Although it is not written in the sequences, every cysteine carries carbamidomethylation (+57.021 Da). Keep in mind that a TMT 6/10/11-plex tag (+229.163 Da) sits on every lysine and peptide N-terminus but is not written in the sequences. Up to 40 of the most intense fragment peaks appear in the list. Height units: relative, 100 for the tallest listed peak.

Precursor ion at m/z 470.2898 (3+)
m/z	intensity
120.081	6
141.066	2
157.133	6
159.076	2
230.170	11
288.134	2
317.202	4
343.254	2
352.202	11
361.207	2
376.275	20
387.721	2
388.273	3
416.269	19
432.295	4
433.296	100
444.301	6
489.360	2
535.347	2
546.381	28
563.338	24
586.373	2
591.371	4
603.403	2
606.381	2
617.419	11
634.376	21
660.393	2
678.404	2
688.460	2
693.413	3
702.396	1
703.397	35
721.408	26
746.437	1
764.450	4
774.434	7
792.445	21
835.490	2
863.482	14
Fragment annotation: [(376.275, "y1+ +K"), (433.296, "y2+ +G"), (546.381, "y3+ +I"), (617.419, "y4+ +A"), (688.460, "y5+ +A"), (317.202, "b1+ +S"), (416.269, "b2+ +V"), (563.338, "b3+ +F"), (634.376, "b4+ +A"), (721.408, "b5+ +S"), (792.445, "b6+ +A"), (863.482, "b7+ +A"), (703.397, "b5-H2O+"), (774.434, "b6-H2O+"), (388.273, "a2+"), (535.347, "a3+"), (606.381, "a4+"), (693.413, "a5+"), (764.450, "a6+"), (835.490, "a7+"), (141.066, "internal AS-H2O"), (159.076, "internal AS"), (120.081, "imm. F"), (230.170, "whole tag")]
Top candidate: SVFASAAIGK (prob. 50%) / SVFASAALGK (prob. 50%)
The I/L forms fit the peaks equally well.
Observed mass: 1407.848 Da

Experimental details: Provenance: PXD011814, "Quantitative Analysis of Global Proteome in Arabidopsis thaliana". Sample: Arabidopsis thaliana. Digestion: trypsin. Fragmentation by HCD; spectra measured on Q Exactive.